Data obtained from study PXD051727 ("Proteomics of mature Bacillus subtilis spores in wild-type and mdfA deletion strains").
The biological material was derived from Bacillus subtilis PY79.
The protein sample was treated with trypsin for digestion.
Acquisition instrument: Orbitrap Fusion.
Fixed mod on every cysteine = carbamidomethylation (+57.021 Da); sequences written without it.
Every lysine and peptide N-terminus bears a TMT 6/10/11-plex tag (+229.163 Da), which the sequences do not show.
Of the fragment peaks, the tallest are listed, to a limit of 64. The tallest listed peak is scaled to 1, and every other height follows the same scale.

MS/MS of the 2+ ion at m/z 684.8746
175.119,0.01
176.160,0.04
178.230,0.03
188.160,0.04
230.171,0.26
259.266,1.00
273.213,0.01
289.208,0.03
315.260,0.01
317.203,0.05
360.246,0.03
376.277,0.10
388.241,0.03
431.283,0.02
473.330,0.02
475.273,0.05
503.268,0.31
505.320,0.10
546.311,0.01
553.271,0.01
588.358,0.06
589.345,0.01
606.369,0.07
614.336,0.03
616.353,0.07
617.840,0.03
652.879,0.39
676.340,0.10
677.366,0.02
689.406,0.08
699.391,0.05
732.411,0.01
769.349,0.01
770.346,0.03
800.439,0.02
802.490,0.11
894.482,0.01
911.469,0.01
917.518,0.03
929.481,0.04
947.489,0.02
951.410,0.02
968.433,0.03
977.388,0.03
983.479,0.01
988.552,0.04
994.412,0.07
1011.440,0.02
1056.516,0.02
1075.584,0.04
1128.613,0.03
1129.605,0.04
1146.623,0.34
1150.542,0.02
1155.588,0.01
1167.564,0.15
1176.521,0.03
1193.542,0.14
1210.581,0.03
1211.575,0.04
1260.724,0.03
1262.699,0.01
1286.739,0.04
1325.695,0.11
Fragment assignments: y1 +K at 376.28, y2 +E at 505.32, y3 +T at 606.37, b1 +S at 317.20, b2 +A at 388.24, b3 +D at 503.27, b4 +L at 616.35, y3-H2O at 588.36, y3-NH3 at 589.35, y4-CH4SO at 689.41, y5-CH4SO at 802.49, y6-CH4SO at 917.52, y7-CH4SO at 988.55, b5-CH4SO at 699.39, b6-CH4SO at 800.44, b7-CH4SO at 929.48, a1 at 289.21, a2 at 360.25, a3 at 475.27, precursor-CH4SO++ at 652.88, tag ion at 230.17
Match: SADLM[Oxidation]TEK
Match confidence: firm
Mods: oxidation on M5 | Elemental formula: C52[13C]8H103N11[15N]2O20S | Matched intensity: 42% | Source protein: Large ribosomal subunit protein uL23 (rplW, P42924) | Taxon: Bacillus subtilis | Residues the ladder does not order: none